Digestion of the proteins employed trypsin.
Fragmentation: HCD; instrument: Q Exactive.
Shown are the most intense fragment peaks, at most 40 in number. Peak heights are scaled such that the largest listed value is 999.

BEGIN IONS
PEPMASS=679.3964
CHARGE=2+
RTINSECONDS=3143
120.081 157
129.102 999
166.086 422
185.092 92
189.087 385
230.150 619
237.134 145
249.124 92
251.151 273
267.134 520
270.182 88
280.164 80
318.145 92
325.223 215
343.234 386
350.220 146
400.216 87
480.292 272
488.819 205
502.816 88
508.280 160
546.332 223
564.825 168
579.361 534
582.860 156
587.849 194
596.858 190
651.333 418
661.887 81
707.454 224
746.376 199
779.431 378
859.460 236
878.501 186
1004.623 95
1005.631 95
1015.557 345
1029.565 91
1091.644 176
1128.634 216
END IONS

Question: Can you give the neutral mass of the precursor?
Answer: 1356.778 Da, calculated as (m/z − 1.00728) × 2.

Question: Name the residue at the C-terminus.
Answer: Phenylalanine [F].

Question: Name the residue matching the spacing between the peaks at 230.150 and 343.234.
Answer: The step is 113.084; leucine or isoleucine (L/I) has residue mass 113.084 and matches it.

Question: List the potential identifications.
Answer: TKLHVKPSISTF
Match confidence: 99%

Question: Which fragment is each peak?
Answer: 120.081 -> imm F, 166.086 -> y(1)+, 185.092 -> int(PS), 189.087 -> int(ST), 230.150 -> b(2)+, 237.134 -> int(HV), 249.124 -> y(2)-H2O+, 251.151 -> int(LH), 267.134 -> y(2)+, 325.223 -> b(3)-H2O+, 343.234 -> b(3)+, 350.220 -> int(LHV), 480.292 -> b(4)+, 502.816 -> b(9)++, 508.280 -> y(9)++, 546.332 -> b(10)++, 564.825 -> y(10)++, 579.361 -> b(5)+, 587.849 -> b(11)-H2O++, 596.858 -> b(11)++, 651.333 -> y(6)+, 707.454 -> b(6)+, 779.431 -> y(7)+, 878.501 -> y(8)+, 1004.623 -> b(9)+, 1005.631 -> b(9)+ M+1, 1015.557 -> y(9)+, 1128.634 -> y(10)+

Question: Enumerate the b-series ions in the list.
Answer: b2, b3, b4, b5, b6, b9, b10 and b11.